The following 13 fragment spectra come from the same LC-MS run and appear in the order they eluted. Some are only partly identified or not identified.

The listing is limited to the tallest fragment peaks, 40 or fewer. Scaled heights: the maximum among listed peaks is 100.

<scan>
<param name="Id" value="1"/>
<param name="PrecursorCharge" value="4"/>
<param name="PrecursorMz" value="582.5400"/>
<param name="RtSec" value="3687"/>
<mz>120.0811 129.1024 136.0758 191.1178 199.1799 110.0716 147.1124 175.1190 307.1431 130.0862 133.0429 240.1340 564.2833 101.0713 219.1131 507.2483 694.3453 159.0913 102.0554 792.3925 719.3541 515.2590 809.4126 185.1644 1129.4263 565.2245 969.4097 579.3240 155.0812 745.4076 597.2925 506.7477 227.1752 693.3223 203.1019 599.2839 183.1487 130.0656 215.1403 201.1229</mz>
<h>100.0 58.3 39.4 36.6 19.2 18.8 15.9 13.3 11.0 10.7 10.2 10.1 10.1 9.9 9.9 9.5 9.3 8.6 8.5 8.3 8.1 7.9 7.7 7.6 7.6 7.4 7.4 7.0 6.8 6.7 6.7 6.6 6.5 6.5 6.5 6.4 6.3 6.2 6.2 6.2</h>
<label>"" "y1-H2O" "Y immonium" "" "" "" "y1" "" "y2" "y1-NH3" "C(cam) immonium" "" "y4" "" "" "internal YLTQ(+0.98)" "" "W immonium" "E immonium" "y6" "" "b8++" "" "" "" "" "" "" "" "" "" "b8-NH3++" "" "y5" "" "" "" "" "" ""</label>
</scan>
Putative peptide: KVENTRWDYLTQ(+0.98)VEKEC(+57.02)K - 0.60 / KVEN(+0.98)TRWDYLTQVEKEC(+57.02)K - 0.20 / KVENTRWDYLTQVEKEC(+57.02)K with an M+1 precursor - 0.05
Source protein: Calcyclin-binding protein (CACYBP, Q9HB71)

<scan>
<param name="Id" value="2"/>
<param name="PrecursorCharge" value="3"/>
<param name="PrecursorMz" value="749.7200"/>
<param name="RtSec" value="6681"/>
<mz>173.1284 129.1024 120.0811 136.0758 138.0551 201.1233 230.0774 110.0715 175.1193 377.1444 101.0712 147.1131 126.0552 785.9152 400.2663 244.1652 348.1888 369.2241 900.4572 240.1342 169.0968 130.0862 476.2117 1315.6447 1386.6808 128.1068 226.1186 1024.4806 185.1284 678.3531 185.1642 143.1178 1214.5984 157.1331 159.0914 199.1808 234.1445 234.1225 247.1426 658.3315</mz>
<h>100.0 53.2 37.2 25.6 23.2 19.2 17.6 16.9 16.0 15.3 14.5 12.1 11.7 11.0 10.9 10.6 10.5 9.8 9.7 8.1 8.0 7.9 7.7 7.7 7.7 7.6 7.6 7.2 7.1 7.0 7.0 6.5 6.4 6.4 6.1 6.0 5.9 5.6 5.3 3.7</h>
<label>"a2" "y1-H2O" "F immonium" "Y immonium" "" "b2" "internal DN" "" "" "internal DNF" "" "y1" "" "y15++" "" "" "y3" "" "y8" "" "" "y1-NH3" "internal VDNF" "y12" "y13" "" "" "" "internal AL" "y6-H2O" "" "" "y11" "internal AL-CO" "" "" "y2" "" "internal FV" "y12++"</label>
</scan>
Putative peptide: TVDNFVALATGEKGFGYKNSK with an M+1 precursor - 0.90
Molecular formula: C101H156N26O32 | Source protein: Peptidyl-prolyl cis-trans isomerase B (PPIB, P23284)

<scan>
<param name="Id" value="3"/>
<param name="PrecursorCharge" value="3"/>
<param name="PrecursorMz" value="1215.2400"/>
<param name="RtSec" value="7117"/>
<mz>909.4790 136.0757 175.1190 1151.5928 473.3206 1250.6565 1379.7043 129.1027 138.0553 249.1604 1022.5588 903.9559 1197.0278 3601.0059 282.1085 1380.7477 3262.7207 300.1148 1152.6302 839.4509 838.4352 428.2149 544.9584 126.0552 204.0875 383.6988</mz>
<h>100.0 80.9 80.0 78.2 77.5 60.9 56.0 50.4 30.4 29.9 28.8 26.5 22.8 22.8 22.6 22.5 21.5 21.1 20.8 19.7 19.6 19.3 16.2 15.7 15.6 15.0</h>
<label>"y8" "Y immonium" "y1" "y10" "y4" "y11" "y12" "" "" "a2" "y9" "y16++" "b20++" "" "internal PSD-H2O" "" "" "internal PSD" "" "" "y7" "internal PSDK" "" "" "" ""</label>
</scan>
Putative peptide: YLTNAYSRDEFTNTC(+57.02)PSDKEVEIAYSDVAKR with an M+1 precursor - 0.90
Molecular formula: C157H240N42O56S | Source protein: Chloride intracellular channel protein 4 (CLIC4, Q9Y696)

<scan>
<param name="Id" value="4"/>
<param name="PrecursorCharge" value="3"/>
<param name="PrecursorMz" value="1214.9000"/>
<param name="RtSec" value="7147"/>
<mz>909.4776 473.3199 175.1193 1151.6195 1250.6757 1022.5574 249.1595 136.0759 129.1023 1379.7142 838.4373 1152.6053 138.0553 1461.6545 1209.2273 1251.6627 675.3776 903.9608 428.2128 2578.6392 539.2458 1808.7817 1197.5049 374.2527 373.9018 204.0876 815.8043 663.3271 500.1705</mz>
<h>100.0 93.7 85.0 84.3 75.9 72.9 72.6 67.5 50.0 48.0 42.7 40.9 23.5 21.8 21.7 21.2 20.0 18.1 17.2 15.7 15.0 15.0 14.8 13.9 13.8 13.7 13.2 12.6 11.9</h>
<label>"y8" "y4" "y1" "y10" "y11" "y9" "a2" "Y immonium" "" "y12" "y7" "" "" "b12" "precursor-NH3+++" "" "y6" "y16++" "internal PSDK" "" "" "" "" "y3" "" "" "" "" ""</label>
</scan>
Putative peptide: YLTNAYSRDEFTNTC(+57.02)PSDKEVEIAYSDVAKR - 0.90
Molecular formula: C157H240N42O56S | Source protein: Chloride intracellular channel protein 4 (CLIC4, Q9Y696)

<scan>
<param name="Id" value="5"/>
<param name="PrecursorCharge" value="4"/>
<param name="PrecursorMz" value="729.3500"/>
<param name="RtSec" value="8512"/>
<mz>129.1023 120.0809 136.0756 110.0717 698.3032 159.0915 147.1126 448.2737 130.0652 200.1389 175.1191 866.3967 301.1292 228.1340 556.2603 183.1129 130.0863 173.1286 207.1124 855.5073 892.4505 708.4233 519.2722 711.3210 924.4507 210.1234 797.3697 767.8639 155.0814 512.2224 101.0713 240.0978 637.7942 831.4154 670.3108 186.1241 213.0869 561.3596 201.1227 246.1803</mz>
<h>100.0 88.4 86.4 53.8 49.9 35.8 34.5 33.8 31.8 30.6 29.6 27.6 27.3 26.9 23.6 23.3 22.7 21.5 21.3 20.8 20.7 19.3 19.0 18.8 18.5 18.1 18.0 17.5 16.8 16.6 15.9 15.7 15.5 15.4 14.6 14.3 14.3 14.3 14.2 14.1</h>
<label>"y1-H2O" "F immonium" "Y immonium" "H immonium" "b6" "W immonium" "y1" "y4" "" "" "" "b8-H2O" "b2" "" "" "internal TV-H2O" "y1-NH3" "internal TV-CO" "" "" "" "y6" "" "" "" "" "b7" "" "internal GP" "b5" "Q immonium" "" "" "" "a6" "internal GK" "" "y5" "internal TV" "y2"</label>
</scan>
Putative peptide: HYGPGWVSMANAGKDTN(+0.98)GSQFFITTVK - 0.70 / HYGPGWVSMAN(+0.98)AGKDTNGSQFFITTVK - 0.15 / HYGPGWVSMANAGKDTNGSQ(+0.98)FFITTVK - 0.05
Too few site-determining ions to place the modification firmly.
Source protein: Peptidyl-prolyl cis-trans isomerase B (PPIB, P23284)

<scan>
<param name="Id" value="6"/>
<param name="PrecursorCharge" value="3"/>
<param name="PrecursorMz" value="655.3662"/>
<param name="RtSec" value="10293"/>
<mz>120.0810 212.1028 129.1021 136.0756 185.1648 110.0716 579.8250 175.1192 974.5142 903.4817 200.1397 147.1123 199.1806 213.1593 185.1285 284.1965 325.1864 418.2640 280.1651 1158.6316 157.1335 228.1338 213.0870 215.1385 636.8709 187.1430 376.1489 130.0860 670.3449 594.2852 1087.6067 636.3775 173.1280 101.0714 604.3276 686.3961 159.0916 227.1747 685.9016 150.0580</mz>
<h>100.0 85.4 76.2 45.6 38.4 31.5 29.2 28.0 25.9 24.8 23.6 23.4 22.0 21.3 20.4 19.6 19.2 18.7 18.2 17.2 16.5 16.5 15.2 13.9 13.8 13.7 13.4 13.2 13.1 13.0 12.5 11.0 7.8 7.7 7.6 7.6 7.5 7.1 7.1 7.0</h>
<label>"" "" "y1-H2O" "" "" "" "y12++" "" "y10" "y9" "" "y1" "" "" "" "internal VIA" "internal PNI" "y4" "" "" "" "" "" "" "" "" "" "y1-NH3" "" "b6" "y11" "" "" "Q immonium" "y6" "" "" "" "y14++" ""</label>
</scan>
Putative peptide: (-17.03)-QASPNIVIALAGNKADLASK - 0.90
Molecular formula: C86H146N24O28 | Source protein: Ras-related protein Rab-5C (RAB5C, P51148)

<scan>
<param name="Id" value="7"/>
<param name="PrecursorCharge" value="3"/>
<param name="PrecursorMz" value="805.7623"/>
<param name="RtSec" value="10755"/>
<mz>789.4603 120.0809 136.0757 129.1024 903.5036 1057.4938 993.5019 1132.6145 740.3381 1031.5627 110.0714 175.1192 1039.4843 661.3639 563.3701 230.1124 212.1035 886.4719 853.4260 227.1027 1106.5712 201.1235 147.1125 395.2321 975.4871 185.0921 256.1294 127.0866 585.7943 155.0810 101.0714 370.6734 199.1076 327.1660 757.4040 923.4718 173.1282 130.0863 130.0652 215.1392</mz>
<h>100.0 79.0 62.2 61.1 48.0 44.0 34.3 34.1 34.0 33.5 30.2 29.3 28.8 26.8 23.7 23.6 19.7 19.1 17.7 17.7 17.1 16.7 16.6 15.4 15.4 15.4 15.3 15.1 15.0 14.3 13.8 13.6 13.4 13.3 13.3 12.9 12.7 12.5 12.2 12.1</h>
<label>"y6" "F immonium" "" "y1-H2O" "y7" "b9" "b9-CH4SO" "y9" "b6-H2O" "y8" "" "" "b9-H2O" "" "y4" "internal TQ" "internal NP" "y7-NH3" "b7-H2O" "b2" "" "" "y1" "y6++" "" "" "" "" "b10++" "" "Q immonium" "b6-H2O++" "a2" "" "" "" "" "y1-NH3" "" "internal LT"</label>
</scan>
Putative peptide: EPLRM(+15.99)DLADLLTQNPELFRK - 0.90
Molecular formula: C106H175N29O33S | Source protein: Ubiquitin/ISG15-conjugating enzyme E2 L6 (UBE2L6, O14933)

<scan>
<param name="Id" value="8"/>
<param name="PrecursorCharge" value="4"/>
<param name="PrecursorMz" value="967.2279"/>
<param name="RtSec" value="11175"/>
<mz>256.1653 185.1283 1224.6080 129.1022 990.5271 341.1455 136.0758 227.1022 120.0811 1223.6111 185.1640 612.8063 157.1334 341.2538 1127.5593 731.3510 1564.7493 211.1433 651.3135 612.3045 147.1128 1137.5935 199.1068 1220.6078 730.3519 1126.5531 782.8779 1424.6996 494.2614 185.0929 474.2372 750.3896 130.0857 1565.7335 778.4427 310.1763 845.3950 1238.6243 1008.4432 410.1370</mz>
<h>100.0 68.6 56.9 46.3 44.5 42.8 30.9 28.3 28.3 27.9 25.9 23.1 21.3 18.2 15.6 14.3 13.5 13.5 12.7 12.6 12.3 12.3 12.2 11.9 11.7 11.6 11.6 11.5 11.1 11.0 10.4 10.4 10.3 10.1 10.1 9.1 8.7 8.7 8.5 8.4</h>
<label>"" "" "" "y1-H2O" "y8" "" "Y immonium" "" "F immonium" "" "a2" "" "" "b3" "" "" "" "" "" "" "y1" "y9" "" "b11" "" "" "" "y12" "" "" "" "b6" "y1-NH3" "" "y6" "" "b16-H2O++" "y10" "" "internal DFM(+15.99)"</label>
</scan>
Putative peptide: VIKDFM(+15.99)IQGGDITTGDGTGGVSIYGETFPDENFKLK - 0.90
Molecular formula: C172H265N41O58S | Source protein: Peptidyl-prolyl cis-trans isomerase C (PPIC, P45877)

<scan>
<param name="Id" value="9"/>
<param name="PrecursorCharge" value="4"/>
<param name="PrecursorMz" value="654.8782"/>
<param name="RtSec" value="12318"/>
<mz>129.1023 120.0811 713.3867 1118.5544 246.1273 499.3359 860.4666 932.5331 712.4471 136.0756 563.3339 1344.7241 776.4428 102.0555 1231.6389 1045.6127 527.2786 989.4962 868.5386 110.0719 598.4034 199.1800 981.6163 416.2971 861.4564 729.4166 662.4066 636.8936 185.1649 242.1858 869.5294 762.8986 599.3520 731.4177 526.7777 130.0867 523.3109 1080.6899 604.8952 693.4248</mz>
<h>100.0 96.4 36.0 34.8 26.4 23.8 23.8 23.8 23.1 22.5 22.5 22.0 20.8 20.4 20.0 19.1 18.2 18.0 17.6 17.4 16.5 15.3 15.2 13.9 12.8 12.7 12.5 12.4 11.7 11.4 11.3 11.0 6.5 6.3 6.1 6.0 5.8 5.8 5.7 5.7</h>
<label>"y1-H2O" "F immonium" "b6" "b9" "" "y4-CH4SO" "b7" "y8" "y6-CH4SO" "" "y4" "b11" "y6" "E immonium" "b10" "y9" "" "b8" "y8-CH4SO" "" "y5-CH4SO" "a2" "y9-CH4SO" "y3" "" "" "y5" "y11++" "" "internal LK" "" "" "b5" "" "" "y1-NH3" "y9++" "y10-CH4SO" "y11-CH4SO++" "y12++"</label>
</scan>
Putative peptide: IIRSENFEELLKVLGVNVM(+15.99)LRK - 0.99
Molecular formula: C117H202N32O33S | Source protein: Cellular retinoic acid-binding protein 2 (CRABP2, P29373)

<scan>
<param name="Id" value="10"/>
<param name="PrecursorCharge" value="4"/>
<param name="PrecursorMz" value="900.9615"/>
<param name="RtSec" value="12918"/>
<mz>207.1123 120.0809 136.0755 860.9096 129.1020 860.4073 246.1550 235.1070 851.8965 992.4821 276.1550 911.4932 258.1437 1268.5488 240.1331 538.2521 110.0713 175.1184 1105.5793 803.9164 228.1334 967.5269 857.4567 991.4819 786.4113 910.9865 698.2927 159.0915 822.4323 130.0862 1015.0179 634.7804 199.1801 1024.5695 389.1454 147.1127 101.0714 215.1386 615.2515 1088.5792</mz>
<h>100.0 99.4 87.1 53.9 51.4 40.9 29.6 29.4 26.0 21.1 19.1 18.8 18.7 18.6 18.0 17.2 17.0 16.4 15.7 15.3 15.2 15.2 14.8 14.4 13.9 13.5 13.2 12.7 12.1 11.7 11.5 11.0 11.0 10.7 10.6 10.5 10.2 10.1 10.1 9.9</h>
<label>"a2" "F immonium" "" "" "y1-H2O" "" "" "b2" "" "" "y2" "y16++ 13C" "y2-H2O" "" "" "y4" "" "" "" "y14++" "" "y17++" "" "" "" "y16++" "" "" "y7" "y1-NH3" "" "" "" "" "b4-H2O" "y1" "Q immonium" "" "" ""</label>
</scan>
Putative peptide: SFDGFSSAQKNQEQLLTLASILREDGKVFDEK - 0.90
Molecular formula: C158H250N42O54 | Source protein: Heme-binding protein 2 (HEBP2, Q9Y5Z4)

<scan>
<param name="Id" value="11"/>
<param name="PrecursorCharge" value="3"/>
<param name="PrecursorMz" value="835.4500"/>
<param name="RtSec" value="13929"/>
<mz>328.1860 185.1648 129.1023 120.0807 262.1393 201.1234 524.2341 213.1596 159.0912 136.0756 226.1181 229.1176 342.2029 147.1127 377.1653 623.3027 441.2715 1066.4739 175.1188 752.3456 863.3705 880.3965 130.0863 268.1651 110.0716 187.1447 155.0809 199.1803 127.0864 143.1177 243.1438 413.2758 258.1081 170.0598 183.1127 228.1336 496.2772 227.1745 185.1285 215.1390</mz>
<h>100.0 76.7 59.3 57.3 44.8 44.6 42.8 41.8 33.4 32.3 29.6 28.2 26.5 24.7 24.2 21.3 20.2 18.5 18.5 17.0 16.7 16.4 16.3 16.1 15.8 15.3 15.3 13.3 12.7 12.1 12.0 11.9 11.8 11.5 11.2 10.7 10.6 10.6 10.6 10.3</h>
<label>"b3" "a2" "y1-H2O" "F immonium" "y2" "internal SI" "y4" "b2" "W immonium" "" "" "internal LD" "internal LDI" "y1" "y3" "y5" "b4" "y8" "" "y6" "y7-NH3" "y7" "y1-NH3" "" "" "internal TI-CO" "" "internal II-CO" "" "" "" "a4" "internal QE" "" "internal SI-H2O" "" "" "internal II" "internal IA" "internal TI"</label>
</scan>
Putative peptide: VLDIIATIN(+0.98)KGSIVWQEVFDDK - 0.85 / VLDIIATINKGSIVWQEVFDDK with an M+1 precursor - 0.15
The 1 Da shift has two readings: isotope or deamidation.
Molecular formula: C115H182N26O36 | Source protein: Beta-hexosaminidase subunit beta (HEXB, P07686)

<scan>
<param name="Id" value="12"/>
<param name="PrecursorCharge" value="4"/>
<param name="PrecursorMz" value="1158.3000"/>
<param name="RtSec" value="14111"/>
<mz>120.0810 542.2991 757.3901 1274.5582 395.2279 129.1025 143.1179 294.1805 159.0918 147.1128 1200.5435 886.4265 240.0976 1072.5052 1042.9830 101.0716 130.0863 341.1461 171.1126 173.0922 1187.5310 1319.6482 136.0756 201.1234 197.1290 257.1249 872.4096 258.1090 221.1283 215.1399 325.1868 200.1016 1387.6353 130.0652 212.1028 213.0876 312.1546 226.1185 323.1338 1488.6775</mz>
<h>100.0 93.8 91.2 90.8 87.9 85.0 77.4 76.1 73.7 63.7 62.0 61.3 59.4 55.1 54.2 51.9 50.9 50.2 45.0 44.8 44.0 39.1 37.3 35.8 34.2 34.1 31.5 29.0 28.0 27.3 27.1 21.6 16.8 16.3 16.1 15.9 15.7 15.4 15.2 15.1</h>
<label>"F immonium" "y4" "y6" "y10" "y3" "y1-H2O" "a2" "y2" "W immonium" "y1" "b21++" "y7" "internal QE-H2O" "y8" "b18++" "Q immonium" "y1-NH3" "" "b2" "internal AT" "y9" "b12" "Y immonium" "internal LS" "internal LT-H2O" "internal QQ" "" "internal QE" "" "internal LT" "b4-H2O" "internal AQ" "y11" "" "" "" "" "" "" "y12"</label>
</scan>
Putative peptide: GLATFC(+57.02)LDKEALKDEYDDLSDLTAAQQETLSDWESQFTFK with an M+1 precursor - 0.90
Molecular formula: C204H306N48O73S | Source protein: Membrane-associated progesterone receptor component 1 (PGRMC1, O00264)

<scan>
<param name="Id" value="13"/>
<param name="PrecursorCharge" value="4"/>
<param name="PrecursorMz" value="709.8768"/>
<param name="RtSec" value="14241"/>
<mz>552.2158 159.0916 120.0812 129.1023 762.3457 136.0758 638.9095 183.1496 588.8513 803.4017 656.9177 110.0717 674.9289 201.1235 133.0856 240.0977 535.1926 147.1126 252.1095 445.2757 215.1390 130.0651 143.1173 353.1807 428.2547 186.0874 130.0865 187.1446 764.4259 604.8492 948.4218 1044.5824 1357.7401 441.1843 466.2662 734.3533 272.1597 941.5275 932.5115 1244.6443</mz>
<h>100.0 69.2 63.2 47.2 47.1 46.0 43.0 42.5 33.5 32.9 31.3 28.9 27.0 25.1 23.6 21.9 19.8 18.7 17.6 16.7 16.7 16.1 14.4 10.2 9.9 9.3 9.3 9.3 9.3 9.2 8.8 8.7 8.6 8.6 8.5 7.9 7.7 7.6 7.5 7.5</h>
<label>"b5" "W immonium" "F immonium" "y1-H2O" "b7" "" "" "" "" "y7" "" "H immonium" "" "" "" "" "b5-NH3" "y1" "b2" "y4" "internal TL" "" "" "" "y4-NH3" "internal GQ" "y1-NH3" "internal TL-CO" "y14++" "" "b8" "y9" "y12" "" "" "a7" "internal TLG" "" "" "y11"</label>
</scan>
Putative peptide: HNN(+0.98)GQPIWFTLGILEALKGWDQGLK - 0.80 / HNNGQ(+0.98)PIWFTLGILEALKGWDQGLK - 0.05
Too few site-determining ions to place the modification firmly.
Source protein: Peptidyl-prolyl cis-trans isomerase FKBP14 (FKBP14, Q9NWM8)

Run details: The analysed material came from Homo sapiens. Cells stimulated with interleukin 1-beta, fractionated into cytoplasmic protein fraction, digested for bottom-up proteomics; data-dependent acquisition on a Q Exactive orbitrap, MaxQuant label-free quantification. Experimental condition: material: primary fibroblasts; treatment: interleukin 1-beta; extract: cytoplasmic fraction; method: Q Exactive, data-dependent, label-free. Proteolytic enzyme: trypsin. Fragmentation method: HCD.